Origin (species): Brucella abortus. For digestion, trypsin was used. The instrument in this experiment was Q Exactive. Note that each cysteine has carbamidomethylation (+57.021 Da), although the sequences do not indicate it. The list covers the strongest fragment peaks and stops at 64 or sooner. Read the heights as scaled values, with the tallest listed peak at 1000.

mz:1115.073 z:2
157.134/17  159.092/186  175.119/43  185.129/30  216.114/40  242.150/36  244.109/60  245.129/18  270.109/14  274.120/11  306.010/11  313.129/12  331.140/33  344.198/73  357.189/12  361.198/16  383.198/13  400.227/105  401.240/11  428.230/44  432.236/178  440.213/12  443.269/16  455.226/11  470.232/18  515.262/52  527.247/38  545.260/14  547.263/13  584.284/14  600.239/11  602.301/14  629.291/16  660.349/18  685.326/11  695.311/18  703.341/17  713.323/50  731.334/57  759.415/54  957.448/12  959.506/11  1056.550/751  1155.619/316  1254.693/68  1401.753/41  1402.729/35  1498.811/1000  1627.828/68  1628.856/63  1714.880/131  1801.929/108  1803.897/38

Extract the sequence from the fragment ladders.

The precursor is at m/z 1115.073, its charge is 2+, and its neutral mass is 2228.131 Da.

We read the y series from the C-terminus, starting from water plus a proton (19.018):
y1 175.119: +156.101 = R
y2 361.198: +186.079 = W
y3 432.236: +71.038 = A
y4 547.263: +115.027 = D
y5 660.349: +113.086 = L/I
y6 759.415: +99.066 = V
y ion 1056.550: +297.135 = residues not identified by this step
y ion 1155.619: +99.069 = V
y ion 1254.693: +99.074 = V
y ion 1401.753: +147.060 = F
y ion 1498.811: +97.058 = P
y ion 1714.880: +216.069 = a gap that may be D + T, or E + S (this step gives no order)
y ion 1801.929: +87.049 = S
From the last y ion to the intact peptide (MH+): 427.21 = residues not identified by this step

b ions read from the N-terminal end; the starting point is a proton (1.007):
b2 185.129: +184.122 = a gap that may be A + L/I (this step gives no order)
b3 242.150: +57.021 = G
b4 428.230: +186.080 = W
b5 515.262: +87.032 = S
b7 731.334: +216.072 = a gap that may be D + T, or E + S (this step gives no order)

Combined: <184.122>GWS<216.072>PFVV<297.135>VLDAWR. These steps give only the mass of each gap. I and L are not distinguished.

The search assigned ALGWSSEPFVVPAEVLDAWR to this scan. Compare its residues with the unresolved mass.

AL weighs 184.121, for the gap of 184.122.
SE weighs 216.075, for the gap of 216.072.
PAE weighs 297.132, for the gap of 297.135.
The peptide's calculated mass is 2228.127 Da.

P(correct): 99%
Matched peaks: 175.119 -> y1; 361.198 -> y2; 432.236 -> y3; 547.263 -> y4; 660.349 -> y5; 759.415 -> y6; 1056.550 -> y9; 1155.619 -> y10; 1254.693 -> y11; 1401.753 -> y12; 1498.811 -> y13; 1714.880 -> y15; 1801.929 -> y16; 185.129 -> b2; 242.150 -> b3; 428.230 -> b4; 515.262 -> b5; 731.334 -> b7; 584.284 -> b6-H2O; 713.323 -> b7-H2O; 957.448 -> b9-H2O; 157.134 -> a2; 703.341 -> a7; 216.114 -> internal GW-CO; 244.109 -> internal GW; 245.129 -> internal PF; 274.120 -> internal WS; 313.129 -> internal GWS-H2O; 331.140 -> internal GWS; 344.198 -> internal PFV; 443.269 -> internal PFVV; 159.092 -> imm. W